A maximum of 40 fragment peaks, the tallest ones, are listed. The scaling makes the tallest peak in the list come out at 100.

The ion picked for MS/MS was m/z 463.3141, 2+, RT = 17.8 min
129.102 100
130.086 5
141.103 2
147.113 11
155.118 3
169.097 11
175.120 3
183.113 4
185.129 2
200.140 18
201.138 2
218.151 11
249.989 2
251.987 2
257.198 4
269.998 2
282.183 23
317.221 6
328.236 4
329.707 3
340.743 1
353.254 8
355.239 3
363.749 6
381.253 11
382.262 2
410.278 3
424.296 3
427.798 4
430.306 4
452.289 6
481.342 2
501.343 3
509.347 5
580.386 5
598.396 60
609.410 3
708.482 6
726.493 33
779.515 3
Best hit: AKKPALVAK
Estimated probability: 99%
Modifications: none
Chemical formula: C43H80N12O10
Calculated mass: 924.6120 Da
Explained intensity: 89%
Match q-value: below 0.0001
Neutral mass: 924.614 Da
Order not shown by the fragments: none
Explained peaks: y1 147.11, y2 218.15, y3 317.22, y4 430.31, y5 501.34, y6 598.40, y7 726.49, y7^2 363.75, y8^2 427.80, b2 200.14, b3 328.24, b6 609.41, b7 708.48, b8 779.52, y1-H2O 129.10, y1-NH3 130.09, y7-NH3^2 355.24, b2-NH3 183.11, b8-H2O^2 381.25, internal PA-CO 141.10, internal PA 169.10, internal AL 185.13, internal KK 257.20, internal PAL 282.18, internal KPAL 410.28, internal PALVA 452.29

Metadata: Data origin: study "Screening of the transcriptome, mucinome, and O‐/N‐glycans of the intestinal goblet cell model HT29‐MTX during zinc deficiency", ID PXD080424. The sample was obtained from Homo sapiens. The digesting enzyme was trypsin. Instrument: Orbitrap Eclipse; fragmentation: HCD.